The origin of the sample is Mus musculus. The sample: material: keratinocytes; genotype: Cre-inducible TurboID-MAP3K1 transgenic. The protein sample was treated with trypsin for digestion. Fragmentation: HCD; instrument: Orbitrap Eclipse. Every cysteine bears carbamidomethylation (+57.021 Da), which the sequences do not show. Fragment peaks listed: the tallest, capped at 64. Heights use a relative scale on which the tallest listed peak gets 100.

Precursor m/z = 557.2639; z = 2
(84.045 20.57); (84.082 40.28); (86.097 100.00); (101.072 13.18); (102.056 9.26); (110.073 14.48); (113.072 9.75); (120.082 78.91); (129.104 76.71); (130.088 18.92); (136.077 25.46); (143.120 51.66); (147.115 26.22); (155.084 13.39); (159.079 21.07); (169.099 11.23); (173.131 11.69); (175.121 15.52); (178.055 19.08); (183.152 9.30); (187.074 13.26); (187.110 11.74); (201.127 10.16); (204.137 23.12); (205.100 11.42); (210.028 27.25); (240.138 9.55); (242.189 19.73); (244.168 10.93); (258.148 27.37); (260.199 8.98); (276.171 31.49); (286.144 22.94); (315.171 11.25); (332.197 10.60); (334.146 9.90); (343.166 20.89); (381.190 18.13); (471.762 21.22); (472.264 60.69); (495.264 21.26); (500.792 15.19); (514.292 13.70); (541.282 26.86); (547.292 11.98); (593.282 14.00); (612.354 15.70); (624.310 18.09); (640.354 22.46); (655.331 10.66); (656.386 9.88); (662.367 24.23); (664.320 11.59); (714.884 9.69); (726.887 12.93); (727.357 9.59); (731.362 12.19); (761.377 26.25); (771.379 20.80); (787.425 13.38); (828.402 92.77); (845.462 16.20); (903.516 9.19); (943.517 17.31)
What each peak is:
| m/z | ion |
|---|---|
| 147.115 | y1 +K |
| 204.137 | y2 +G |
| 332.197 | y3 +Q |
| 495.264 | y4 +Y |
| 624.310 | y5 +E |
| 771.379 | y6 +F |
| 828.402 | y7 +G |
| 187.074 | b2 +[Formyl]-SA |
| 286.144 | b3 +V |
| 343.166 | b4 +G |
| 129.104 | y1-H2O |
| 130.088 | y1-NH3 |
| 187.110 | y2-NH3 |
| 315.171 | y3-NH3 |
| 159.079 | a2 |
| 258.148 | a3 |
| 334.146 | int GFE |
| 84.045 | imm(E-H2O) |
| 84.082 | imm(K-NH3) |
| 101.072 | imm(Q) |
| 102.056 | imm(E) |
| 120.082 | imm(F) |
| 136.077 | imm(Y) |
ID: [Formyl]-SAVGFEYQGK
Est. probability: 0.80
Other contenders: S[Formyl]AVGFEYQGK (prob. 0.05)
Source protein: Src substrate cortactin (Cttn, Q60598)